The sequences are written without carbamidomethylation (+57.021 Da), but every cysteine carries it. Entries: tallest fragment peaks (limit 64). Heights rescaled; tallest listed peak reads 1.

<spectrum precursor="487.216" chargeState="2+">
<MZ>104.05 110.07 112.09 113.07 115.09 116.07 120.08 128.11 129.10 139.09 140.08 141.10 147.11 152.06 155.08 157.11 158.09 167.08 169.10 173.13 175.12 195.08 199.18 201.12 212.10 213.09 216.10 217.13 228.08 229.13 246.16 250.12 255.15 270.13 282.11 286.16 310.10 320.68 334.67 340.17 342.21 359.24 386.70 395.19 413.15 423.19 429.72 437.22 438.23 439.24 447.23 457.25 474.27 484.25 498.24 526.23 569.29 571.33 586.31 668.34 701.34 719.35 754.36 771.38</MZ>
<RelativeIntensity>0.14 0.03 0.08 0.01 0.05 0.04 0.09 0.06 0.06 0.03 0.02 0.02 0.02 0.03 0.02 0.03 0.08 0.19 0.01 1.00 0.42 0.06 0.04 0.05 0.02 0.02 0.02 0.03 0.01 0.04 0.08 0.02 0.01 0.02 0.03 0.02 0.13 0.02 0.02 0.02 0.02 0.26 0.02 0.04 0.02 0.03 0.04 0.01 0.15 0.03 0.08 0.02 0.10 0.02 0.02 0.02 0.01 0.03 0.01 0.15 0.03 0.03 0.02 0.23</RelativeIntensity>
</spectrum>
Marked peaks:
  175.12 y1 +R
  437.22 y3 +FD
  157.11 y1-H2O
  158.09 y1-NH3
  719.35 y6-H3PO4
  340.17 b3-H3PO4
  439.24 b4-H3PO4
  586.31 b5-H3PO4
  701.34 b6-H3PO4
  438.23 precursor-H3PO4(2+)
  112.09 R-NH3 immonium
  120.08 F immonium
Proposed peptide: RNS[+79.9663]VFDR (99%)
Calculated monoisotopic mass: 972.4178 Da | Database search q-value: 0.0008 | From protein: Uncharacterized protein (NCU09032, Q7S2U3) | Protein positions: 477-483 | Stretches of unproven order: R1-V4, F5-D6

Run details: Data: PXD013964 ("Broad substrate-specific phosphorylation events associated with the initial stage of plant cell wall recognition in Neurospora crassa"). Sample organism: Neurospora crassa. Sample details: strain: FGSC 2489; genotype: wild type; medium: Vogel's salts, pre-grown on 2% sucrose; treatment: D-glucose; dose: 2 mM; time: 2 minute; extract: IMAC phosphopeptide enrichment. Digestion enzyme: trypsin. Mass spectrometer used: Q Exactive.